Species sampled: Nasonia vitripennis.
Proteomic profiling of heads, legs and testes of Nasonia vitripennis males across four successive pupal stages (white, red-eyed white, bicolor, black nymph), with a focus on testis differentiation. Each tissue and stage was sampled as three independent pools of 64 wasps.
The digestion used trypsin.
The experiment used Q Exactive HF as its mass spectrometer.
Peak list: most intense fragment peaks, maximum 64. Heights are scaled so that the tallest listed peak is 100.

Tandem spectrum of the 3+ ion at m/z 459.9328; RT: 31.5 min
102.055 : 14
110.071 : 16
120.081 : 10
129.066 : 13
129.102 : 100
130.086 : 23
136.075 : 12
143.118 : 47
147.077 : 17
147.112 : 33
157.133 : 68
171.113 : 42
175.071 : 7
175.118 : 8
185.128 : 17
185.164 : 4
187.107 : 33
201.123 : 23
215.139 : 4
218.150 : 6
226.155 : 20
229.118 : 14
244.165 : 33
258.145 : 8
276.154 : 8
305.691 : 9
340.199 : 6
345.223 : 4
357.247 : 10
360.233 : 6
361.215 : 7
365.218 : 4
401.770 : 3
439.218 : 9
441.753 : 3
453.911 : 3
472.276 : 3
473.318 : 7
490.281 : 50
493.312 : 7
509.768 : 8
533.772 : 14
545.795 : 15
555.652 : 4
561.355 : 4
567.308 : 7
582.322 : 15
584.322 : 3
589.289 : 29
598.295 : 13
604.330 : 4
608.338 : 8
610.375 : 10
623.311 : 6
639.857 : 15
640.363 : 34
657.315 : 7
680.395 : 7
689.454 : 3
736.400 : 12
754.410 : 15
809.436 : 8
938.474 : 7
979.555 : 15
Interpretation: VAVEPKNPADLPK (confidence 0.90)
Share of listed intensity explained: 51% | Bonds covered: 10 of 12 | Measured neutral mass: 1376.777 Da
Fragment ions: immonium E at 102.055, y1-H2O at 129.102, y1-NH3 at 130.086, a2 at 143.118, y1 at 147.112, b2 at 171.113, y2-H2O at 226.155, y2 at 244.165, int(PKN) at 340.199, y3 at 357.247, y8^2 at 441.753, y4 at 472.276, y9^2 at 490.281, y10-H2O^2 at 545.795, y11^2 at 604.330, int(PKNPAD) at 623.311, y12^2 at 639.857, y6 at 640.363, y7-H2O at 736.400, y7 at 754.410, y9 at 979.555
Likely also present: DVKQADLDKFAK (3+, m/z 459.91): y2 at 218.150, y3 at 365.218, y4 at 493.312, y5 at 608.338, b6 at 657.315